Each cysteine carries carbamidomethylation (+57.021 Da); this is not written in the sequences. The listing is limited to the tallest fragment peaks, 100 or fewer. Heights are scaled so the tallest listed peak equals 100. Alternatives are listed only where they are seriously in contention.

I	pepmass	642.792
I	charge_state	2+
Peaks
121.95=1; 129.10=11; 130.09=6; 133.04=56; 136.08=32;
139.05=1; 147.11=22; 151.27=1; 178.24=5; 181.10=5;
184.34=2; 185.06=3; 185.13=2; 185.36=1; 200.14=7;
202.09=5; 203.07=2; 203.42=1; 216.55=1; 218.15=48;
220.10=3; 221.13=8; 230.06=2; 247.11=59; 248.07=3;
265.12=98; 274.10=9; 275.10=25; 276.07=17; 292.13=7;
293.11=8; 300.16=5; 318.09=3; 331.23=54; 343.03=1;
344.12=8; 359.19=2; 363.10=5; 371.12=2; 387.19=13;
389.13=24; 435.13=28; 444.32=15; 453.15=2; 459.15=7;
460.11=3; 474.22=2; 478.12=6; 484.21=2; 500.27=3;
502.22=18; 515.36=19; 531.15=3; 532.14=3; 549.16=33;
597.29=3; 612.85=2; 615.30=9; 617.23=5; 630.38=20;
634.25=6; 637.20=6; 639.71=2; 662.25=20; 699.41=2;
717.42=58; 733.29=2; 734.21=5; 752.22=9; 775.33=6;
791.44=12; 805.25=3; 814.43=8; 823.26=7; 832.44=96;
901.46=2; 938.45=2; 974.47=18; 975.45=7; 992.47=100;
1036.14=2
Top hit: EYCDSDAIIAK 0.99
Modifications: only the fixed ones
Monoisotopic mass: 1283.5704 Da
Share of listed intensity explained: 76%
Backbone bonds with an ion: 9 of 10
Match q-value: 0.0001
From protein: Serine/threonine-protein kinase RIO3 (LOC113503675, A0A7E5WN18)
Precursor neutral mass: 1283.569 Da
Order taken from the database: E1-Y2
Ion assignments: 129.10 y1-18, 130.09 y1-17, 133.04 immonium C(cam), 136.08 immonium Y, 147.11 y1, 185.06 internal DS-18, 185.13 internal AI, 200.14 y2-18, 203.07 internal DS, 218.15 y2, 248.07 internal CD-28, 265.12 a2, 274.10 internal SDA, 275.10 b2-18, 276.07 internal CD, 293.11 b2, 300.16 internal DAI, 318.09 internal DSD, 331.23 y3, 363.10 internal CDS, 387.19 internal SDAI, 389.13 internal DSDA, 435.13 b3-18, 444.32 y4, 453.15 b3, 478.12 internal CDSD, 515.36 y5, 630.38 y6, 637.20 b5-18, 699.41 y7-18, 717.42 y7, 752.22 b6-18, 814.43 y8-18, 823.26 b7-18, 832.44 y8, 974.47 y9-18, 975.45 y9-17, 992.47 y9

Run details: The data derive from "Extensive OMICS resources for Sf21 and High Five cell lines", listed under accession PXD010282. The study covers Spodoptera frugiperda and Trichoplusia ni. The sample: strain: High Five; material: cells; extract: tryptic peptides, high pH reversed-phase prefractionated; method: MaxQuant Andromeda peak list, HCD FTMS. For digestion, trypsin was used. Charge deconvolution was applied to those fragments whose charge was readable.